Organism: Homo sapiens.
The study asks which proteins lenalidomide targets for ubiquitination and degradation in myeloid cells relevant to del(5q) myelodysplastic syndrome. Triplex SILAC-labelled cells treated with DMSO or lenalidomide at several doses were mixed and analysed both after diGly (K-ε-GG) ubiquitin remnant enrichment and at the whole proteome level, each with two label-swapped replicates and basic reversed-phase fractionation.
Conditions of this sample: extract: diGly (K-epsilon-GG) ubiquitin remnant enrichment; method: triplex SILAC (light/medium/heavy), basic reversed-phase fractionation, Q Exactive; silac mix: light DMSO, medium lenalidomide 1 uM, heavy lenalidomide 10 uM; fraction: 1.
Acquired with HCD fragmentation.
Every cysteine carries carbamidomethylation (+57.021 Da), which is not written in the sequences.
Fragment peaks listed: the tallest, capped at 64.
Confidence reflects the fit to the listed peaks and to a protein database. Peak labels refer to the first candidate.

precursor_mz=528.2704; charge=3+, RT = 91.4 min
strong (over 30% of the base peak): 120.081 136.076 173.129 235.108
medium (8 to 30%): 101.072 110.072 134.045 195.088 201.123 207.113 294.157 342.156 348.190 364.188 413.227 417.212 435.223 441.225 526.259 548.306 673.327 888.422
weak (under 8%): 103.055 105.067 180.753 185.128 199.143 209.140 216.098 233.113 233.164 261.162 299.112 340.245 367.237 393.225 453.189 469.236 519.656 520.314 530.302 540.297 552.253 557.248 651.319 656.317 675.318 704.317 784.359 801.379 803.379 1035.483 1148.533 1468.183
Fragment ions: 101.07: immonium Q, 110.07: immonium H, 120.08: immonium F, 134.05: y1, 136.08: immonium Y, 173.13: a2, 185.13: int. AL, 195.09: int. GH, 199.14: int. VV, 201.12: b2, 207.11: int. YA-28, 216.10: int. SQ, 233.11: y2, 235.11: int. YA, 294.16: int. GHV, 342.16: int. FGH, 348.19: int. LYA, 364.19: b3, 393.23: int. GHVV, 417.21: b4-18, 435.22: b4, 441.23: int. FGHV, 469.24: y4, 520.31: a5, 526.26: y5, 530.30: b5-18, 548.31: b5, 673.33: y6, 784.36: y7-17, 801.38: y7, 888.42: y8, 1035.48: y9
Sequences that fit:
  SLYALFSQFGHVVD, 0.99
Molecular formula: C75H107N17O21
Calculated mass: 1581.7827 Da
Mass error: +4.2 ppm
Matched intensity: 87%
Cleavages seen: 11 of 13
Measured neutral mass: 1581.789 Da